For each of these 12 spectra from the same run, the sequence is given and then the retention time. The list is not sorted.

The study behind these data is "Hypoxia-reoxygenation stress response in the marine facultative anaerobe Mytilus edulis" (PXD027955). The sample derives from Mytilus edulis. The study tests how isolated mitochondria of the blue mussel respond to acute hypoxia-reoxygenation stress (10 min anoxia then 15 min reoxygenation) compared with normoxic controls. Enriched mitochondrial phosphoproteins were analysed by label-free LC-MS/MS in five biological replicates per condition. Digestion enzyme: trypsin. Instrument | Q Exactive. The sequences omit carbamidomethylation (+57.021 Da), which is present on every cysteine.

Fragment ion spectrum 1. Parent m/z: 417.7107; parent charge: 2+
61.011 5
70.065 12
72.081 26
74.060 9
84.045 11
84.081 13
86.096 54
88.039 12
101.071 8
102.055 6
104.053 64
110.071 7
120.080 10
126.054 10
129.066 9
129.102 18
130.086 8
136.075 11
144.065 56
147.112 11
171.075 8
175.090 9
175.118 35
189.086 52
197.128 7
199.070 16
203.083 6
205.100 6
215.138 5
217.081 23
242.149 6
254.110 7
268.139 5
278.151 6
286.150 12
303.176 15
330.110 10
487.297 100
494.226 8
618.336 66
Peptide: DTMALQR - high, 85%
Fragment assignments: 487.30 = y4; 618.34 = y5; 104.05 = imm(M); 86.10 = imm(L/I); 189.09 = a2; 175.12 = y1; 217.08 = b2; 199.07 = b2-H2O; 303.18 = y2; 88.04 = a1; 286.15 = y2-NH3; 84.05 = imm(Q-NH3); 330.11 = b3-H2O; 175.09 = int. MA-CO; 74.06 = imm(T); 101.07 = imm(Q); 242.15 = int. LQ; 203.08 = int. MA
RT: 35.7 min

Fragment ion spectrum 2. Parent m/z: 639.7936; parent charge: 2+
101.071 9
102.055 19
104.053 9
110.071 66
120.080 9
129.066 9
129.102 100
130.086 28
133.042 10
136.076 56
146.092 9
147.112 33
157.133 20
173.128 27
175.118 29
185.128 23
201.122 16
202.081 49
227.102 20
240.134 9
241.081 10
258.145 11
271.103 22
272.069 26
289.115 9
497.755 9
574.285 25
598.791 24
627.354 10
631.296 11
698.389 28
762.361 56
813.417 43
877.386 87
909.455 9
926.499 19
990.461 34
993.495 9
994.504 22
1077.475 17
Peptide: SNSLDGMTSNPR - very high, 99%
Fragment assignments: 877.39 = y8; 762.36 = y7; 202.08 = b2; 990.46 = y9; 175.12 = y1; 574.29 = y5; 271.10 = b3-H2O; 104.05 = imm(M); 289.12 = b3
RT: 41.9 min

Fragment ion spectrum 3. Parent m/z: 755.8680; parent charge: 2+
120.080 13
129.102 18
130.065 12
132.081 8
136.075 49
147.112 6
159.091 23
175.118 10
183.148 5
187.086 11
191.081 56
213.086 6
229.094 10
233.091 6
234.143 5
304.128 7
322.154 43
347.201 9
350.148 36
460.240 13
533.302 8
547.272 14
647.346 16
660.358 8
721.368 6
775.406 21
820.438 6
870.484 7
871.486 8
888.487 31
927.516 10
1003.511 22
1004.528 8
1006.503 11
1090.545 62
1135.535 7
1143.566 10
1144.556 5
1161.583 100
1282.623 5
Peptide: YWASDLQNSVATR - very high, 99%
Fragment assignments: 1161.58 = y11; 1090.55 = y10; 136.08 = imm(Y); 322.15 = a2; 350.15 = b2; 888.49 = y8; 159.09 = imm(W); 1003.51 = y9; 775.41 = y7; 647.35 = y6; 175.12 = y1; 1143.57 = y11-H2O; 347.20 = y3; 533.30 = y5; 871.49 = y8-H2O 13C; 870.48 = y8-H2O; 1144.56 = y11-NH3
RT: 83.9 min

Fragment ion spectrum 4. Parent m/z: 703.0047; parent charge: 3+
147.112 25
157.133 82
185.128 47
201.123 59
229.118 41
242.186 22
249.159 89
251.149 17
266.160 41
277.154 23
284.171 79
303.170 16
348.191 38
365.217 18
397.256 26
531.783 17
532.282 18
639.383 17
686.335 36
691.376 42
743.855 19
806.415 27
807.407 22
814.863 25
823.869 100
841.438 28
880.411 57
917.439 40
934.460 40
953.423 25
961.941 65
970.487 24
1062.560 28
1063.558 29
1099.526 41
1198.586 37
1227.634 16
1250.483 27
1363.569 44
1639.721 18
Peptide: ALYICDGSKEESDEIIHK - very high, 99%
Fragment assignments: 823.87 = y14^2; 249.16 = int. LY-CO; 157.13 = a2; 284.17 = y2; 961.94 = y16^2; 880.41 = y15^2; 185.13 = b2; 266.16 = y2-H2O; 1099.53 = y9; 348.19 = b3; 686.34 = y12^2; 841.44 = y7; 397.26 = y3; 814.86 = y14-H2O^2; 147.11 = y1; 953.42 = y16-NH3^2; 970.49 = y8; 277.15 = int. LY; 743.86 = y13^2; 639.38 = y5; 251.15 = int. IH
RT: 67.2 min

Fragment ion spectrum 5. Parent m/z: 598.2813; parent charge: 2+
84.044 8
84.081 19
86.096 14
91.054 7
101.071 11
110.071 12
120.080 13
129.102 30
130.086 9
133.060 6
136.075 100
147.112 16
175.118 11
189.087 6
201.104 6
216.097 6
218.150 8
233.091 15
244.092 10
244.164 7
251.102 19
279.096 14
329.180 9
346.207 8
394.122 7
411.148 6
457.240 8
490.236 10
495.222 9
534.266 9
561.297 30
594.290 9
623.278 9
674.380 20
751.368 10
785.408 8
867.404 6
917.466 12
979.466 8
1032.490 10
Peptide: YDDQLSQQAK - very high, 99%
Fragment assignments: 136.08 = imm(Y); 561.30 = y5; 129.10 = y1-H2O; 674.38 = y6; 251.10 = a2; 84.08 = imm(K-NH3); 147.11 = y1; 279.10 = b2; 86.10 = imm(L/I); 917.47 = y8; 101.07 = imm(Q); 244.09 = int. DQ; 1032.49 = y9; 130.09 = y1-NH3; 329.18 = y3-NH3; 346.21 = y3; 218.15 = y2; 457.24 = y4-NH3; 84.04 = imm(Q-NH3); 785.41 = y7-NH3; 394.12 = b3; 216.10 = int. SQ
RT: 34.0 min

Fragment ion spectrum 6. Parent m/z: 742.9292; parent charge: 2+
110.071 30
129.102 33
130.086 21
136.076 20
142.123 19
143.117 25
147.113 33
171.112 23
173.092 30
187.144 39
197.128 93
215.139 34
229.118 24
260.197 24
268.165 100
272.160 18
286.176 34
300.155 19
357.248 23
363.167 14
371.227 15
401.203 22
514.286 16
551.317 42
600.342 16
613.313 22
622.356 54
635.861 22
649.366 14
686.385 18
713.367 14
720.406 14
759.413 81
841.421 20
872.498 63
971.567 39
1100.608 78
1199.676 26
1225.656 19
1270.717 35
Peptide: ITAVEVLHAYQIK - very high, 99%
Fragment assignments: 268.17 = b3-H2O; 197.13 = b2-H2O; 759.41 = y6; 1100.61 = y9; 872.50 = y7; 622.36 = y5; 551.32 = y4; 187.14 = a2; 971.57 = y8; 1270.72 = y11; 286.18 = b3; 215.14 = b2; 147.11 = y1; 129.10 = y1-H2O; 173.09 = int. TA; 110.07 = imm(H); 1199.68 = y10; 143.12 = int. AV-CO; 260.20 = y2; 229.12 = int. VE; 171.11 = int. AV; 635.86 = y11^2; 401.20 = int. TAVE; 130.09 = y1-NH3; 136.08 = imm(Y); 300.16 = int. AVE; 1225.66 = b11; 686.39 = y12^2; 272.16 = int. TAV; 514.29 = b5; 600.34 = y10^2; 371.23 = y3-NH3; 363.17 = int. AYQ
RT: 95.7 min

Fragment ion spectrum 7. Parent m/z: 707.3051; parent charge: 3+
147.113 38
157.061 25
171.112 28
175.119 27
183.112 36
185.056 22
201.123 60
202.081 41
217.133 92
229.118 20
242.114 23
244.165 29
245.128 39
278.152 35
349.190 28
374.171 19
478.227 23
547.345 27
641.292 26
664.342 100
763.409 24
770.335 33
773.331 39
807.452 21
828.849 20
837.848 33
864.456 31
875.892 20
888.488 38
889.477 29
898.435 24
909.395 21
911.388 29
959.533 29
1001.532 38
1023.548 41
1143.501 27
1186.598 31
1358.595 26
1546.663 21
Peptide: SNPFEGMSDEQKEYEAMK - very high, 99%
Fragment assignments: 202.08 = b2; 773.33 = y13^2; 147.11 = y1; 278.15 = y2; 837.85 = y14^2; 770.34 = y6; 911.39 = y15^2; 349.19 = y3; 641.29 = y5; 898.44 = y7; 478.23 = y4; 185.06 = b2-NH3; 828.85 = y14-H2O^2; 374.17 = int. PFE
RT: 83.4 min

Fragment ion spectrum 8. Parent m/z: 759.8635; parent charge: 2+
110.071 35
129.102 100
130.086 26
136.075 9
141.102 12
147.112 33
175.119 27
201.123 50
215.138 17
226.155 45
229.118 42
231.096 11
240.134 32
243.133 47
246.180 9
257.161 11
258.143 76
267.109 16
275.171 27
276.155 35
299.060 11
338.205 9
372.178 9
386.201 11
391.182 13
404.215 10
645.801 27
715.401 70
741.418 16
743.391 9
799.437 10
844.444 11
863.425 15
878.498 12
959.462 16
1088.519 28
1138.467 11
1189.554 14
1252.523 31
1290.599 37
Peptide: VETTEDEPKVDEK - very high, 99%
Fragment assignments: 129.10 = y1-H2O; 258.14 = y2-H2O; 715.40 = y6; 201.12 = a2; 226.16 = int. PK; 229.12 = b2; 1290.60 = y11; 276.16 = y2; 147.11 = y1; 1088.52 = y9; 645.80 = y11^2; 130.09 = y1-NH3; 959.46 = y8; 1189.55 = y10; 391.18 = y3; 844.44 = y7; 231.10 = int. ET
RT: 29.0 min

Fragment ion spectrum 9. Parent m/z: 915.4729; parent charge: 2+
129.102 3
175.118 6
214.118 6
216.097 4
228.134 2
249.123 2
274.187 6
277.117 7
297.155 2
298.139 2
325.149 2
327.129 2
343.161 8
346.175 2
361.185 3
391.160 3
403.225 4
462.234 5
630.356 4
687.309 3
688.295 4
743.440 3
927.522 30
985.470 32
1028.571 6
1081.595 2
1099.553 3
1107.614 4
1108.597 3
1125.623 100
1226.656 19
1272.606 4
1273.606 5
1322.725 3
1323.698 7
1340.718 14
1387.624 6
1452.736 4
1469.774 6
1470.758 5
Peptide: GGVFENTPTPSLQVEVR - very high, 99%
Fragment assignments: 1125.62 = y10; 927.52 = y8; 1340.72 = y12; 277.12 = int. FE; 1323.70 = y12-NH3; 175.12 = y1; 214.12 = b3; 1028.57 = y9; 274.19 = y2; 1107.61 = y10-H2O; 216.10 = int. NT; 688.30 = b7-NH3; 630.36 = y5; 403.23 = y3; 1452.74 = y13-NH3; 743.44 = y6; 391.16 = int. FEN; 687.31 = b7-H2O; 1108.60 = y10-NH3; 361.19 = b4; 228.13 = int. QV; 249.12 = int. FE-CO
RT: 93.9 min

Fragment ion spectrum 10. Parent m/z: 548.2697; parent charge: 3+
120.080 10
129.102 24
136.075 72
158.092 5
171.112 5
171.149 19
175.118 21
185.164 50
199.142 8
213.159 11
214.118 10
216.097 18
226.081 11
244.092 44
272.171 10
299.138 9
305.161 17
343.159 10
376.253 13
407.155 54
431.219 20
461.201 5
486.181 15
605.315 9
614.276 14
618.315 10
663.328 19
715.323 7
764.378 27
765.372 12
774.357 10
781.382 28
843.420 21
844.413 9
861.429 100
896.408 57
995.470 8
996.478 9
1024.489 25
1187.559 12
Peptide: IVNEYYPTDGDKTK - very high, 99%
Fragment assignments: 861.43 = y8; 136.08 = imm(Y); 407.16 = int. NEY; 185.16 = a2; 244.09 = int. NE; 764.38 = y7; 1024.49 = y9; 129.10 = y1-H2O; 843.42 = y8-H2O; 431.22 = y8^2; 663.33 = y6; 216.10 = int. NE-CO; 486.18 = int. PTDGD; 614.28 = int. PTDGDK; 376.25 = y3; 1187.56 = y10; 213.16 = b2; 226.08 = int. NE-H2O; 343.16 = int. VNE; 214.12 = int. VN; 844.41 = y8-NH3
RT: 47.0 min

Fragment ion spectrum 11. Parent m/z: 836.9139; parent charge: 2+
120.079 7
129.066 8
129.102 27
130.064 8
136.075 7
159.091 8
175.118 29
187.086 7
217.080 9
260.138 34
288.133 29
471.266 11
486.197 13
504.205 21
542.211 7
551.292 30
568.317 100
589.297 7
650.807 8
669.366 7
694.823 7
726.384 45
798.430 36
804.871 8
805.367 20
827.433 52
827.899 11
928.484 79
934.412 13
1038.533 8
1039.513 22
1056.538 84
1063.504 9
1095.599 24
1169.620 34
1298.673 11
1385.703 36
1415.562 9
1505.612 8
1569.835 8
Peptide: TWSEIQTTGTPPAQR - very high, 99%
Fragment assignments: 568.32 = y5; 1056.54 = y10; 928.48 = y9; 827.43 = y8; 726.38 = y7; 1385.70 = y13; 260.14 = a2; 1169.62 = y11; 551.29 = y5-NH3; 175.12 = y1; 288.13 = b2; 1039.51 = y10-NH3; 504.21 = b4; 486.20 = b4-H2O; 1298.67 = y12; 471.27 = y4; 217.08 = int. SE; 159.09 = imm(W); 1038.53 = y10-H2O; 669.37 = y6
RT: 61.8 min

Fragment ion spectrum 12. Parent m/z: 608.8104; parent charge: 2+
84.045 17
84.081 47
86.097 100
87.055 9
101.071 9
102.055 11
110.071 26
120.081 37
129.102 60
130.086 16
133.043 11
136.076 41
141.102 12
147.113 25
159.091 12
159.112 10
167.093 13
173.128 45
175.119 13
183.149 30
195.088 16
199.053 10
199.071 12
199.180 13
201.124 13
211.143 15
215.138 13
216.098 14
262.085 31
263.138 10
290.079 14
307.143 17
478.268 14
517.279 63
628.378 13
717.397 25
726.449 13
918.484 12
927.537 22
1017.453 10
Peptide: CEPISIPLCK - high, 90%
Fragment assignments: 86.10 = imm(L/I); 517.28 = y4; 129.10 = y1-H2O; 84.08 = imm(K-NH3); 262.09 = a2; 717.40 = y6; 147.11 = y1; 927.54 = y8; 84.05 = imm(E-H2O); 307.14 = y2; 130.09 = y1-NH3; 290.08 = b2; 102.06 = imm(E); 133.04 = a1
RT: 78.2 min